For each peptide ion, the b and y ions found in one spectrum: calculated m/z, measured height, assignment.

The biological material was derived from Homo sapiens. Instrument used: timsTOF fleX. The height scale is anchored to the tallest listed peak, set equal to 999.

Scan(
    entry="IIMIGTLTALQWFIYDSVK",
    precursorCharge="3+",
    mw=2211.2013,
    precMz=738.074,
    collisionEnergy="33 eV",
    peak_list={611.30: (802, "y5"), 871.46: (606, "y7"), 871.46: (753, "y15 2+"), 914.54: (753, "b9"), 993.52: (164, "y17 2+"), 1057.54: (999, "y8")}
)

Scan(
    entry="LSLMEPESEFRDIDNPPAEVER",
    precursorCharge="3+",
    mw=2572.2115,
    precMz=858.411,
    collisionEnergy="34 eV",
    peak_list={887.42: (563, "b8"), 888.91: (436, "b15 2+"), 911.46: (223, "y8"), 951.95: (542, "y16 2+"), 1000.47: (999, "y17 2+"), 1016.46: (510, "b9"), 1026.49: (117, "y9"), 1064.99: (797, "y18 2+"), 1130.51: (542, "y19 2+"), 1187.06: (446, "y20 2+")}
)

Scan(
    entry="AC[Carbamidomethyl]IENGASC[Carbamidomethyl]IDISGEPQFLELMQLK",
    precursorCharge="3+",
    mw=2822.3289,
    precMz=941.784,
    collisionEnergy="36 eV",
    peak_list={761.42: (187, "y6"), 803.34: (578, "b8"), 874.45: (780, "y15 2+"), 874.51: (500, "y7"), 930.99: (999, "y16 2+"), 963.37: (203, "b9"), 1011.01: (500, "y17 2+"), 1021.58: (593, "y8"), 1054.52: (843, "y18 2+"), 1076.45: (578, "b10"), 1191.48: (687, "b11"), 1246.69: (187, "y10"), 1296.64: (156, "y23 2+")}
)

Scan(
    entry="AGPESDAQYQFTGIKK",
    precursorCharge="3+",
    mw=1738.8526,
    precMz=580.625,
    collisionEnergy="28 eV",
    peak_list={557.22: (238, "b6"), 693.36: (999, "y12 2+"), 821.49: (160, "y7"), 919.38: (179, "b9"), 984.55: (204, "y8"), 1047.44: (121, "b10"), 1112.61: (49, "y9")}
)